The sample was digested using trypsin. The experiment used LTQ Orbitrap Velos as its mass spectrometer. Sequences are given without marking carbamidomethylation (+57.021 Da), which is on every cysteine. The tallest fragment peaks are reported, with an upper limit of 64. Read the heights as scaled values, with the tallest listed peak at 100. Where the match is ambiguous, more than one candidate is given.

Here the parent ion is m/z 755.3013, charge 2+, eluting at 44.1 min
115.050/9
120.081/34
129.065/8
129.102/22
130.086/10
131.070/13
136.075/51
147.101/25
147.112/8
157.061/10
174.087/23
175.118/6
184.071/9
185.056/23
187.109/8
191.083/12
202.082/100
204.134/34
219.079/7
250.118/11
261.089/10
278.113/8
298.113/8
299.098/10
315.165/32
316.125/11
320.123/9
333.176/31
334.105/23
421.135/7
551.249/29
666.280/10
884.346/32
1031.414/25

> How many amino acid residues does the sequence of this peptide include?
Length: 13 residues.

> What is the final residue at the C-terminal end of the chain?
That is lysine (K).

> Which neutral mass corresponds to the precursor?
1508.588 Da, where the mass equals 2 times (m/z − 1.00728).

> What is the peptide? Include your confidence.
NSNYFSMDSMEGK
How sure: 0.99

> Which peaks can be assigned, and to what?
147.112 y1; 204.134 y2; 333.176 y3; 551.249 y5; 666.280 y6; 884.346 y8; 1031.414 y9; 202.082 b2; 316.125 b3; 129.102 y1-H2O; 130.086 y1-NH3; 187.109 y2-NH3; 315.165 y3-H2O; 184.071 b2-H2O; 185.056 b2-NH3; 298.113 b3-H2O; 299.098 b3-NH3; 174.087 a2; 191.083 int(SM-CO); 219.079 int(SM); 250.118 int(NY-CO); 261.089 int(ME); 278.113 int(NY); 334.105 int(SMD); 421.135 int(SMDS); 120.081 immonium F; 136.075 immonium Y

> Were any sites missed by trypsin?
No missed sites.

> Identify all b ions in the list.
b2 and b3.